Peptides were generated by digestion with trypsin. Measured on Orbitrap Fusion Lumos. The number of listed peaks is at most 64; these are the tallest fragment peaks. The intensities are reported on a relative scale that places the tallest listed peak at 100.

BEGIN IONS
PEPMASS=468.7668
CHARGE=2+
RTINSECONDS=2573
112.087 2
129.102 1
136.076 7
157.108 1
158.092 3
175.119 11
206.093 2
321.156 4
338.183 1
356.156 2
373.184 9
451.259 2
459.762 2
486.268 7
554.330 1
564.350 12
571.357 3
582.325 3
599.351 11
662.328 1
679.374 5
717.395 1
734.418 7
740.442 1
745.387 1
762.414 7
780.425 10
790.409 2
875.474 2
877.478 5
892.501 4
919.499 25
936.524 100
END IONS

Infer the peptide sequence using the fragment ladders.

The neutral mass of the precursor (m/z 468.7668, 2+) is 935.519 Da.

From a start of water plus a proton (19.018), the y ions read from the C-terminal end:
y1 175.119: +156.101 = R
y2 338.183: +163.064 = Y
y4 564.350: +226.167 = maybe L/I + L/I
y5 679.374: +115.024 = D
y6 780.425: +101.051 = T
How far from the last y ion to MH+? 156.10 = R

From a start of one proton (1.007), the b ions read from the N-terminal end:
b ion 373.184: +372.177 = maybe W + W
b ion 486.268: +113.084 = L/I
b ion 599.351: +113.083 = L/I
b ion 762.414: +163.063 = Y
Subtract the last b ion from the whole peptide (MH+, less water): 156.10 = R

Record: peptide RTDLLYR, matched; mass 935.519 Da, calculated. The ladders do not distinguish L from I.

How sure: 99%
Ion assignments: y1 = 175.119, y2 = 338.183, y4 = 564.350, y5 = 679.374, y6 = 780.425, b3 = 373.184, b4 = 486.268, b5 = 599.351, b6 = 762.414, y1-H2O = 157.108, y1-NH3 = 158.092, y2-NH3 = 321.156, b3-NH3 = 356.156, b5-NH3 = 582.325, b6-NH3 = 745.387, a5 = 571.357, a6 = 734.418, prec-H2O++ = 459.762, prec = 936.524, R-NH3 immonium = 112.087, Y immonium = 136.076